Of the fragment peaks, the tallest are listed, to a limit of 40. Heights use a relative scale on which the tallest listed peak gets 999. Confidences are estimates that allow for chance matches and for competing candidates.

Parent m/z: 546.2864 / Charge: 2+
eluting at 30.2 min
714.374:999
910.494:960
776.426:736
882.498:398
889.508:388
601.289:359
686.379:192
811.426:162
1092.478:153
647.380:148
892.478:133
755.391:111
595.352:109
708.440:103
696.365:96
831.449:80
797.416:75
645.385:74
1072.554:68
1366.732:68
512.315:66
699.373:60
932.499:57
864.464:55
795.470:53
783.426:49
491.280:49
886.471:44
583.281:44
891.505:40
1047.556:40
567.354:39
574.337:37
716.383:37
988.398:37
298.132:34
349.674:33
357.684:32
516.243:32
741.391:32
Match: DSIERLPVY
Probability correct: 99%
Mods: none
Molecular formula: C49H78N12O16
Precursor mass error: -7.0 ppm
Explained intensity: 76%
Organism: Homo sapiens
Fragment assignments: {"y4": 491.280, "internal IERL": 512.315, "b5-H2O": 583.281, "b5": 601.289, "y5": 647.380, "a6": 686.379, "b6-H2O": 696.365, "b6": 714.374, "y6": 776.426, "a7": 783.426, "b7": 811.426, "a8": 882.498, "y7": 889.508, "b8-H2O": 892.478, "b8": 910.494}

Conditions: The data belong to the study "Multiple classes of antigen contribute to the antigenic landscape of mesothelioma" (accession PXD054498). Sample origin: Homo sapiens. Conditions of this sample: material: pleural effusion cells; clinical group: epithelioid malignant pleural mesothelioma; extract: HLA class I peptides (W6/32 immunoprecipitation). Enzyme field: none; sample not digested. Mass spectrometer used: Bruker Daltonics timsTOF series.